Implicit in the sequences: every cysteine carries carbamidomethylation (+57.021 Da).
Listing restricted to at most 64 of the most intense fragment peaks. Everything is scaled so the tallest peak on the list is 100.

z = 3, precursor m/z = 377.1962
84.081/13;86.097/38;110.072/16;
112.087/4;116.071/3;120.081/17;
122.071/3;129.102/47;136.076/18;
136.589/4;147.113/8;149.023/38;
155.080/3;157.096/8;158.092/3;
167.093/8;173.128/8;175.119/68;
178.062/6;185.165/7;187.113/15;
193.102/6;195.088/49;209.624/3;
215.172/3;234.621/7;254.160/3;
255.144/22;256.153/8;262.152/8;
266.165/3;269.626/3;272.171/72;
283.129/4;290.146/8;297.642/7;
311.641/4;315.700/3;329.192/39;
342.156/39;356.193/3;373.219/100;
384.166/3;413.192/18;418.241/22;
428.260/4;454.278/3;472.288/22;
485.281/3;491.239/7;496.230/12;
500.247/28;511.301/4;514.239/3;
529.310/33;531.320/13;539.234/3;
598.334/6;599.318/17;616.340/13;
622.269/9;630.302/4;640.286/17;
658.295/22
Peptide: GHFATSGVTPR
Probability: 0.99
Alternatives: n/a
Elemental formula: C49H76N16O15
Mass error: -0.7 ppm
Intensity explained: 66%
Bond coverage: 9 of 10
Source protein: Large ribosomal subunit protein uL3 (rplC, Q0RRS1)
Protein positions: 71-81
Residues whose order the peaks leave open: G1-H2
Assigned peaks:
84.081/13 [unknown];86.097/38 [unknown];110.072/16 [immonium H];
112.087/4 [immonium R-NH3];116.071/3 [unknown];120.081/17 [immonium F];
122.071/3 [unknown];129.102/47 [GV-CO internal];136.076/18 [unknown];
136.589/4 [y2++];147.113/8 [unknown];149.023/38 [unknown];
155.080/3 [unknown];157.096/8 [GV internal];158.092/3 [y1-NH3+];
167.093/8 [a2+];173.128/8 [unknown];175.119/68 [y1+];
178.062/6 [unknown];185.165/7 [unknown];187.113/15 [y3++];
193.102/6 [unknown];195.088/49 [b2+];209.624/3 [unknown];
215.172/3 [unknown];234.621/7 [unknown];254.160/3 [y2-H2O+];
255.144/22 [y2-NH3+];256.153/8 [y5-H2O++];262.152/8 [unknown];
266.165/3 [unknown];269.626/3 [unknown];272.171/72 [y2+];
283.129/4 [unknown];290.146/8 [unknown];297.642/7 [unknown];
311.641/4 [unknown];315.700/3 [unknown];329.192/39 [unknown];
342.156/39 [b3+];356.193/3 [y3-NH3+];373.219/100 [y3+];
384.166/3 [unknown];413.192/18 [b4+];418.241/22 [unknown];
428.260/4 [unknown];454.278/3 [y4-H2O+];472.288/22 [y4+];
485.281/3 [unknown];491.239/7 [unknown];496.230/12 [b5-H2O+];
500.247/28 [unknown];511.301/4 [y5-H2O+];514.239/3 [b5+];
529.310/33 [y5+];531.320/13 [unknown];539.234/3 [unknown];
598.334/6 [y6-H2O+];599.318/17 [y6-NH3+];616.340/13 [y6+];
622.269/9 [unknown];630.302/4 [a7+];640.286/17 [b7-H2O+];
658.295/22 [b7+]

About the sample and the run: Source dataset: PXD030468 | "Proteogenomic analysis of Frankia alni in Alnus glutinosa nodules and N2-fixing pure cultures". This sample is of Frankia alni origin. The sample: strain: ACN14a. Protease for the digest: trypsin. The spectra were recorded on Q Exactive HF.